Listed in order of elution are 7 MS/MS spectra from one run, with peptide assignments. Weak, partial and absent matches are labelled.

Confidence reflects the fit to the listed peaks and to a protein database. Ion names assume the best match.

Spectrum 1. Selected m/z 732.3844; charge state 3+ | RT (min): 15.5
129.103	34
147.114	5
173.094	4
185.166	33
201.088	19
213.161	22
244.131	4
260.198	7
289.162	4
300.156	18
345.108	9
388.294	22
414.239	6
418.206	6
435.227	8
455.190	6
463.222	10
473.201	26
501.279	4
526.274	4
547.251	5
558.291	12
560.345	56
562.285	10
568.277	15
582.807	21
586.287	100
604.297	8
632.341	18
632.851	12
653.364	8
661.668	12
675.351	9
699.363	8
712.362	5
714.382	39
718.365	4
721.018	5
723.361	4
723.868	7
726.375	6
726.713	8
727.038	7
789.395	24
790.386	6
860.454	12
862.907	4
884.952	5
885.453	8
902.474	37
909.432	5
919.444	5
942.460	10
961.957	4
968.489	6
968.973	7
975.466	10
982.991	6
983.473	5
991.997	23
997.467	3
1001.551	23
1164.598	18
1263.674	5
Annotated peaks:
y1 +K 147.114
y2 +I 260.198
y3 +K 388.294
y5 +GD 560.345
y9 860.454
y10 +D 975.466
y17^2+ 884.952
y18^2+ +D 942.460
y19^2+ +V 991.997
y19^3+ 661.668
y20^3+ +I 699.363
b2 +VI 213.161
b19^2+ 968.489
y1-18 129.103
y7-18 714.382
y19-18^2+ 982.991
y19-17^2+ 983.473
b14-18^2+ 723.361
b14-17^2+ 723.868
a2 185.166
precursor-18^3+ 726.375
precursor-17^3+ 726.713
GDGD internal 345.108
GDKI internal 414.239
y17^2+ iso1 885.453
Match: VIVDKENSTIVDGAGDGDKIK + a sodium ion in place of a proton (+21.982 Da) (site open) (toss-up, 40%); or other (toss-up, 60%)

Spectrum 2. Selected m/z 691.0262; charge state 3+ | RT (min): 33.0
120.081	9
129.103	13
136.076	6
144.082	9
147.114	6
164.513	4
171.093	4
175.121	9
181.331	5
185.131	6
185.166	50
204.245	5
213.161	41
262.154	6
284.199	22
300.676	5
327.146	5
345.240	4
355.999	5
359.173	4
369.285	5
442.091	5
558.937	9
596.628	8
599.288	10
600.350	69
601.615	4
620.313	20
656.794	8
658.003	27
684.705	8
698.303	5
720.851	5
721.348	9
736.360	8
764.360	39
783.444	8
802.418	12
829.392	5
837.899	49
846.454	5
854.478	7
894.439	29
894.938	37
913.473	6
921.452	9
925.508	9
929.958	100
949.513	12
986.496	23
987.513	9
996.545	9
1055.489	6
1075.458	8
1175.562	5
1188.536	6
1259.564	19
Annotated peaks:
y1 +R 175.121
y2 +S 262.154
y5 +PQI 600.350
y5^2+ 300.676
y7 +SD 802.418
y10^2+ +MLE(na) 599.288
y11^2+ +D 656.794
y12^2+ +K 720.851
y13^2+ +S 764.360
y14^2+ +F 837.899
y15^2+ +L 894.439
y15^3+ 596.628
y16^2+ +A 929.958
y16^3+ 620.313
y17^2+ +L 986.496
y17^3+ 658.003
b2 +VL 213.161
b3 +A 284.199
b13^2+ 736.360
y14-17^2+ 829.392
y16-17^2+ 921.452
a2 185.166
LA internal 185.131
Imm-F 120.081
y12^2+ iso1 721.348
y15^2+ iso1 894.938
Match: VLALFSKDMLESDPQISR + a sodium ion in place of a proton (+21.982 Da) (site open) (very likely, 90%)

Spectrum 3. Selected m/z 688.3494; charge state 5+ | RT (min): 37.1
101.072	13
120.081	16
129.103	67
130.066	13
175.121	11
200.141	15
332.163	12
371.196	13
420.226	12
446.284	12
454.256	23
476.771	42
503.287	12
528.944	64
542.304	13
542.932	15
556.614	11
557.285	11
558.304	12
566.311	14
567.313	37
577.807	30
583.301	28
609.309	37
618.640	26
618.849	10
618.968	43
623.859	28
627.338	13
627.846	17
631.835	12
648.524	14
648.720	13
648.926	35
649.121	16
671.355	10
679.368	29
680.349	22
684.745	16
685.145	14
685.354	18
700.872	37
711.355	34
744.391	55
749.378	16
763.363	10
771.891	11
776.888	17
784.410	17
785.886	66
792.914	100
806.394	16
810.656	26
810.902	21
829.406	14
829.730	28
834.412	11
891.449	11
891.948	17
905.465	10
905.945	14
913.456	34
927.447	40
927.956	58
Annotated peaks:
y1 +R 175.121
y4 +AAH 454.256
y5 +E 583.301
y6 +Q 711.355
y7^2+ +K 420.226
y8^2+ +I 476.771
y10^2+ +SD 577.807
y11^2+ +V 627.338
y12^2+ +F 700.872
y13^2+ +S 744.391
y14^2+ +P 792.914
y14^3+ 528.944
y28^5+ 648.524
b2 +AK 200.141
b5 +HQT 566.311
b14^2+ 785.886
b15^2+ +P 834.412
b15^3+ 556.614
b16^2+ +W 927.447
b16^3+ 618.640
b22^3+ 829.406
y14-17^2+ 784.410
b14-18^2+ 776.888
precursor-18^5+ 684.745
PSF internal 332.163
QLE internal 371.196
Imm-Q 101.072
Imm-F 120.081
y28^5+ iso1 648.720
y28^5+ iso2 648.926
y28^5+ iso3 649.121
b16^2+ iso1 927.956
Match: AKHQTPLLDQLETGPWPSFVSDIKQEAAHR with a calcium ion in place of two protons (+37.947 Da); the site is not settled (very likely, 90%)

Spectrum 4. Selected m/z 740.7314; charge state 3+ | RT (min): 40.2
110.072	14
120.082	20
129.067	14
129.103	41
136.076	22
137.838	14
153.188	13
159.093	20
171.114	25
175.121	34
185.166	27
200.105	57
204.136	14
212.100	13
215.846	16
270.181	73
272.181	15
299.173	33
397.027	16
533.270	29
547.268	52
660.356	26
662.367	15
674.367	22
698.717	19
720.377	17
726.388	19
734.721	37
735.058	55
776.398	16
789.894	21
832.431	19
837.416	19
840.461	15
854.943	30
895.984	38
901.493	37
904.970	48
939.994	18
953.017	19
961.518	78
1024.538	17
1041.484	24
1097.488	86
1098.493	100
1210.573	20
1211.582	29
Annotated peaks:
y1 +R 175.121
y10 901.493
y16^2+ 776.398
y19^2+ +TGV 904.970
y20^2+ +L 961.518
y21^3+ +V 674.367
b2 +GA 129.067
b3 +A 200.105
b4 +V 299.173
precursor-17^3+ 735.058
VGI internal 270.181
Match: GAAVLTGVGISEILGANGAVTGVR, carrying a calcium ion in place of two protons (+37.947 Da) at an undetermined site (toss-up, 40%); or other (toss-up, 60%)

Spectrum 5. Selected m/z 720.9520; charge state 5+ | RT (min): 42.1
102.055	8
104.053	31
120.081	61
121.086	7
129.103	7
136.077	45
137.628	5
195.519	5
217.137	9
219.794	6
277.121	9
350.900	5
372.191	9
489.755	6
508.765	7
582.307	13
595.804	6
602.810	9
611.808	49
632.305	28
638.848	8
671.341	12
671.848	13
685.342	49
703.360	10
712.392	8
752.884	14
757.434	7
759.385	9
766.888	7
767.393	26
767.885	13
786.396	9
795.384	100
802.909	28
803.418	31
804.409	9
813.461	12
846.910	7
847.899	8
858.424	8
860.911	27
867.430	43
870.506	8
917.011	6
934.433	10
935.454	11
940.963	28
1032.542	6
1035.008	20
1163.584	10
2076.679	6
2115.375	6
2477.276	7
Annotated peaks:
y4 372.191
y6 +PY 632.305
y9^2+ +DRI 508.765
y10 +F 1163.584
y10^2+ 582.307
y11^2+ +I 638.848
y12^2+ +E 703.360
y13^2+ +Q 767.393
y14^2+ +A 802.909
y15^2+ +E 867.430
y16^2+ +F 940.963
y17^3+ +M 671.341
y18^2+ +G 1035.008
b12^2+ 611.808
b13^2+ +F 685.342
b14^2+ +Y 766.888
b15^2+ +G 795.384
b16^2+ +M 860.911
b17^2+ +F 934.433
y1-18 129.103
y15-18^2+ 858.424
b10-18 1032.542
b12-18^2+ 602.810
a2 217.137
FE internal 277.121
Imm-E 102.055
Imm-M 104.053
Imm-F 120.081
Imm-Y 136.077
Imm-F iso1 121.086
y14^2+ iso1 803.418
Match: MIIGRDHAGVGDFYGMFEAQEIFDRIPYAD(-h2o)GK (long shot, 35%); or other (likely, 65%)

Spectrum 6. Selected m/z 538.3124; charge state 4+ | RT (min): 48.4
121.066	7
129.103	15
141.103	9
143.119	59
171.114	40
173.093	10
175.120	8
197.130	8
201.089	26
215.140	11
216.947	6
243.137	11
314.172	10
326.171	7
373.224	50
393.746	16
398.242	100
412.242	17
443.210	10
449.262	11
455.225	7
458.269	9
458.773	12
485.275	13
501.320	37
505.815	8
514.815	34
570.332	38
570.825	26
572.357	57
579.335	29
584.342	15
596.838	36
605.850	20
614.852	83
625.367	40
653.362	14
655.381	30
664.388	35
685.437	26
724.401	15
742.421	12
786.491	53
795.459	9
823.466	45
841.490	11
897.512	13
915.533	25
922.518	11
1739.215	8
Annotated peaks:
y1 +R 175.120
y3 +PT 373.224
y4 +K 501.320
y5 +A 572.357
y6 +L 685.437
y7 +T 786.491
y7^2+ 393.746
y8 +E 915.533
y8^2+ 458.269
y9^2+ +L 514.815
y10^2+ +E 579.335
y11^2+ +A 614.852
y12^2+ +V 664.388
b2 +GI 171.114
b5 +DKA 485.275
b5^2+ 243.137
b6 +V 584.342
b7 +A 655.381
b8 +S(-h2o) 724.401
b9 +V 823.466
b9^2+ 412.242
y8-18 897.512
y8-18^2+ 449.262
y9-18^2+ 505.815
y10-18^2+ 570.332
y10-17^2+ 570.825
y11-18^2+ 605.850
a2 143.119
AE-28 internal 173.093
TL-18 internal 197.130
AE internal 201.089
TL internal 215.140
AEL internal 314.172
AKPT internal 398.242
Match: GIDKAVAS(-h2o)VVAELETLAKPTR (very likely, 85%); or other (long shot, 15%)
Intensity explained: 82%; Cleavages seen: 16 of 20; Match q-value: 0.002; Order not fixed by the main ion series: G1-I2, D3-A5, P19-T20

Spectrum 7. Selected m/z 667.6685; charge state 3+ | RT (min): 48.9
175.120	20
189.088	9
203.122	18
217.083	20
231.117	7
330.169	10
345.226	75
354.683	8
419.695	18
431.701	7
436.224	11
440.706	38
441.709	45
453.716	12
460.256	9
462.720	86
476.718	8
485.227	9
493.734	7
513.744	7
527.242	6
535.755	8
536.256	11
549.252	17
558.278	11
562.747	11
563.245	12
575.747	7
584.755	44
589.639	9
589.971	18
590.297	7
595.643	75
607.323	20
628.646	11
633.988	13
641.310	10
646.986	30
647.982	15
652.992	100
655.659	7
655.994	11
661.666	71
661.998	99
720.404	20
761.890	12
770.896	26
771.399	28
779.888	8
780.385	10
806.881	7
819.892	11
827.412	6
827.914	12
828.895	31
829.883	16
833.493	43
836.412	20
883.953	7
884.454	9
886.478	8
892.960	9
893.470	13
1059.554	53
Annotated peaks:
y1 +R 175.120
y3 +LG 345.226
y4 +D 460.256
y5 +F 607.323
y6 +I 720.404
y7 +L 833.493
y13^2+ 770.896
y14^2+ +M 836.412
y15^2+ +L 892.960
y15^3+ 595.643
y16^3+ +D 633.988
b2 +TD 217.083
b3 +L 330.169
b8 886.478
b9^2+ +E(ca) 527.242
b10^2+ +D 584.755
b14^2+ 828.895
y5-17 590.297
y9-18^2+ 549.252
y13-18^2+ 761.890
y14-18^2+ 827.412
y15-18^2+ 883.953
y15-17^2+ 884.454
b10-18^2+ 575.747
b14-18^2+ 819.892
a2 189.088
precursor-18^3+ 661.666
precursor-17^3+ 661.998
LVRE(ca) internal 536.256
y13^2+ iso1 771.399
y14-18^2+ iso1 827.914
Match: TDLMGLVREDLIFDLGR with a calcium ion in place of two protons (+37.947 Da); the site is not settled (very likely, 90%)

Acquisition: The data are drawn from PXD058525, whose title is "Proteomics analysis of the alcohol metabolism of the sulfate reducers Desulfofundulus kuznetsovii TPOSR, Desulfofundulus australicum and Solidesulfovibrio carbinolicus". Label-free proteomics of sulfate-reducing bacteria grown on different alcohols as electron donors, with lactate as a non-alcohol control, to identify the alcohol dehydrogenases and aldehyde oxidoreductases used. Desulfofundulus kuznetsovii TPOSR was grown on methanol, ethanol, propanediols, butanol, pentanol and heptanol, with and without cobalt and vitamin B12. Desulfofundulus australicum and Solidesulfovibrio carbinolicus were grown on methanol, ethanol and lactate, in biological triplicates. Sample conditions: material: cells; genotype: wild type; treatment: electron donor: ethanol; dose: 20 mM; medium: sulfate basal medium with cobalt and vitamin B12; time: mid-exponential phase. Proteins were cut into peptides with trypsin. Mass spectrometer: Orbitrap Exploris 480. Fragmentation method: HCD.